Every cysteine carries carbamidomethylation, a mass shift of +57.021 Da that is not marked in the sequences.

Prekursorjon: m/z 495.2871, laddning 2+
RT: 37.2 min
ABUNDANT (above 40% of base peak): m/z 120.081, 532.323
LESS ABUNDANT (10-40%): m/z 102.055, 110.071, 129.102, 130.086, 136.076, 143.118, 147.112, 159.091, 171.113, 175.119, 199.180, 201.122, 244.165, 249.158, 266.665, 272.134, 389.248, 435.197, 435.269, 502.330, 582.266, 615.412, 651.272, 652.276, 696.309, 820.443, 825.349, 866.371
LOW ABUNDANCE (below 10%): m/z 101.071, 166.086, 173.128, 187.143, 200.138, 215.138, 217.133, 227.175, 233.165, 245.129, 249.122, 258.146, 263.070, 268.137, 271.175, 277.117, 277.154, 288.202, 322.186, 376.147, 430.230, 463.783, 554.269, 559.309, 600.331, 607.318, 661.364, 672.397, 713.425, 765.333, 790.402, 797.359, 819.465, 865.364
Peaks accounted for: y1 = 147.112, y2 = 244.165, y5 = 559.309, y6 = 672.397, y7 = 819.465, b2 = 171.113, y1-H2O = 129.102, y1-NH3 = 130.086, a2 = 143.118, F immonium = 120.081
Ranked matches: {"VAFIDSIPK": "99%"}
Mods: none; Elemental formula: C47H76N10O13; Mass error: +0.3 ppm; Share of listed intensity explained: 27%; Bond coverage: 5 of 8; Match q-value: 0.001; Measured neutral mass: 988.560 Da
Further peaks fit a co-eluting peptide: RDYFNEEPFLR (3+, m/z 495.91): y1 = 175.119, b2 = 272.134, y2 = 288.202, b3 = 435.197, y3 = 435.269, y4 = 532.323, b4 = 582.266, y5 = 661.364, b5 = 696.309, b6 = 825.349

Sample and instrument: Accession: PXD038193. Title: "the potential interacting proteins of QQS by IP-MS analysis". organism=Arabidopsis thaliana. Recorded for this sample: material: anthers; time: flower stage 12-15; genotype: QQS overexpression (35S:QQS-Flag); extract: anti-FLAG immunoprecipitation. Protease for the digest: trypsin. For these measurements the instrument was LTQ and fragmentation was done by HCD.